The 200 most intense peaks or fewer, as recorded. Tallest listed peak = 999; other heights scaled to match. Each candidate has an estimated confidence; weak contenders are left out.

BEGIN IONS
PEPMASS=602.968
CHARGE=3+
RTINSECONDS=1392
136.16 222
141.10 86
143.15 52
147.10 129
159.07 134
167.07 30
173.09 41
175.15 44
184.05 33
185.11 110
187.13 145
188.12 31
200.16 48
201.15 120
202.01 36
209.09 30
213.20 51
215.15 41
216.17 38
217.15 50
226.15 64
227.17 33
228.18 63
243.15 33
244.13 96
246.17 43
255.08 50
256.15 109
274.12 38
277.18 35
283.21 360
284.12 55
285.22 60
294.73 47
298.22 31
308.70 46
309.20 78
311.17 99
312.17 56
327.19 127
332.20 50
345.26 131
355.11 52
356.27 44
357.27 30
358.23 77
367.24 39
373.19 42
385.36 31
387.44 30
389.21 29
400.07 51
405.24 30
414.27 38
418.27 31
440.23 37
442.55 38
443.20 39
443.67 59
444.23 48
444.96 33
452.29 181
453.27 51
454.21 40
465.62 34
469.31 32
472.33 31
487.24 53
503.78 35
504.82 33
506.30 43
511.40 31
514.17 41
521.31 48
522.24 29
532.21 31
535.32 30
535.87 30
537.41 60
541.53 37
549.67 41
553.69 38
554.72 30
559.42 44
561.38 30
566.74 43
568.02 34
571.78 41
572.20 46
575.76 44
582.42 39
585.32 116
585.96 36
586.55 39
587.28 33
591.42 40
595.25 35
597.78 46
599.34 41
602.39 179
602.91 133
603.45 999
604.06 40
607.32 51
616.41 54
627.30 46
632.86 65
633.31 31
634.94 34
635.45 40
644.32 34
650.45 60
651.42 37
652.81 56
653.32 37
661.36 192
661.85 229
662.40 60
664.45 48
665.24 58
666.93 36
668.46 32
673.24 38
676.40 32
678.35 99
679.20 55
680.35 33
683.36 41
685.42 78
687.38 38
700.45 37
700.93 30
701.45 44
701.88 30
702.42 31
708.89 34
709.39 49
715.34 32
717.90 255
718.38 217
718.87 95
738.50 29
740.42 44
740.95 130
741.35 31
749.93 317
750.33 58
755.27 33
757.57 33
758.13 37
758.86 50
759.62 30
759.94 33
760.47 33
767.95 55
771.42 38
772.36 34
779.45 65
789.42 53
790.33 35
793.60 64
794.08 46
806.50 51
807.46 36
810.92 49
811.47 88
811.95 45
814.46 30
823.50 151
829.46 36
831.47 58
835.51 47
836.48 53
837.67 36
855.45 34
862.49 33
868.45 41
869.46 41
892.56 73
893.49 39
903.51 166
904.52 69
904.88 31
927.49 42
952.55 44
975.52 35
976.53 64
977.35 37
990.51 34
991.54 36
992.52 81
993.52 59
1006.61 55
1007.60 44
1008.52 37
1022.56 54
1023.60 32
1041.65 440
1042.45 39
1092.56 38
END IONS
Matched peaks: y1 147.10 | a2 159.07 | b2 187.13 | y2-H2O 243.15 | b3 274.12 | y3 332.20 | b4 373.19 | y4 389.21 | y9²⁺ 511.40 | y10²⁺ 575.76 | y11²⁺ 632.86 | y12²⁺ 661.36 | y6 664.45 | y13²⁺ 717.90 | b14²⁺ 738.50 | y7 779.45 | y15²⁺ 810.92 | y16²⁺ 868.45 | y8 892.56 | y8+i 893.49
Candidate: ADSVIGNEELDKFGANK, probability 0.98
Formula: C77H123N21O29; Intensity explained: 12%; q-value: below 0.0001; Protein match: Large ribosomal subunit protein uL1 (rpl1, A9A579); Protein positions: 76-92; Organism: Nitrosopumilus maritimus; Observed mass: 1805.882 Da; Residues the ladder does not order: K12-F13, A15-N16

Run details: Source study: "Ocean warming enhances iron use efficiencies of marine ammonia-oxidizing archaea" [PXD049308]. The material is from Nitrosopumilus maritimus SCM1. Conditions of this sample: strain: SCM1; material: whole cells; medium: trace metal clean medium with 1 mM ammonia. Peptides were generated by digestion with trypsin. For these measurements the instrument was Orbitrap Fusion. Low-resolution MS/MS; allow 0.5 m/z on fragment masses.